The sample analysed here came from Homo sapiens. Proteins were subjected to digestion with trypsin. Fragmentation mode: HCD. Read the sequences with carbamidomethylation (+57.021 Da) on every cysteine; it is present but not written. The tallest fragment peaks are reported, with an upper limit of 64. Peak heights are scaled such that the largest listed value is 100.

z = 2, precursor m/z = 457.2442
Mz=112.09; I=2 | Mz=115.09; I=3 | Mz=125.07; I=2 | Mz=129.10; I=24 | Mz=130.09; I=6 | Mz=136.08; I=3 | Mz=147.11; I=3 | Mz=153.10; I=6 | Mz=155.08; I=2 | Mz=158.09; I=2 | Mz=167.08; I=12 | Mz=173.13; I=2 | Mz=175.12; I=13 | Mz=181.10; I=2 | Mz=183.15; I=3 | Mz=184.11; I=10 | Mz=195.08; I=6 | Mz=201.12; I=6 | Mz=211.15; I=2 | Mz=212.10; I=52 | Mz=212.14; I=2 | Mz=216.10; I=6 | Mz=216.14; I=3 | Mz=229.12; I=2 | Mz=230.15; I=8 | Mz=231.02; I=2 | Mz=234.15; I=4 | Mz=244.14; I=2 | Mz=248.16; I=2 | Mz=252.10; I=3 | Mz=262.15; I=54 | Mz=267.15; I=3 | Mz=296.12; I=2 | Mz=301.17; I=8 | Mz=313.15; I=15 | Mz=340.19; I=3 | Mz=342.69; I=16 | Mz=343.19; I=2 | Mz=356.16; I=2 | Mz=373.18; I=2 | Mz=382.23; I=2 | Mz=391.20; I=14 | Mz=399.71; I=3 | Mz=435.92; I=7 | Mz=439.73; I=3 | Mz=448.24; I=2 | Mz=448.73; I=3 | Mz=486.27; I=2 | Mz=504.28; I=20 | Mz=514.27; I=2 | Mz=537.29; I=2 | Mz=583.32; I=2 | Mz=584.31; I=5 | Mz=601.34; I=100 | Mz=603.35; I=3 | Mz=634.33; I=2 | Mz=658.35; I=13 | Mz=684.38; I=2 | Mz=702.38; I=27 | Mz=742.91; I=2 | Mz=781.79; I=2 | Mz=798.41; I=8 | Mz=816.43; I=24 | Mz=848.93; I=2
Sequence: PNTPLESR, near certain
Modified residues: none
Precursor mass error: +8.0 ppm
Protein: ELMO domain-containing protein 1 (ELMOD1, Q8N336)
Location: 147-154
Measured neutral mass: 912.474 Da
Order taken from the database: none
Identified fragments: 601.34: y5; 262.15: y2; 212.10: b2; 702.38: y6; 816.43: y7; 504.28: y4; 342.69: y6-H2O 2+; 313.15: b3; 391.20: y3; 175.12: y1; 184.11: a2; 301.17: y5 2+; 798.41: y7-H2O; 216.10: int NT; 195.08: b2-NH3; 584.31: y5-NH3; 340.19: int PLE; 183.15: int PL-CO; 399.71: y7-H2O 2+; 448.73: p-NH3 2+; 373.18: y3-H2O; 158.09: y1-NH3; 583.32: y5-H2O; 211.15: int PL; 634.33: b6-H2O; 112.09: imm(R-NH3); 244.14: y2-H2O; 296.12: b3-NH3; 448.24: p-H2O 2+; 486.27: y4-H2O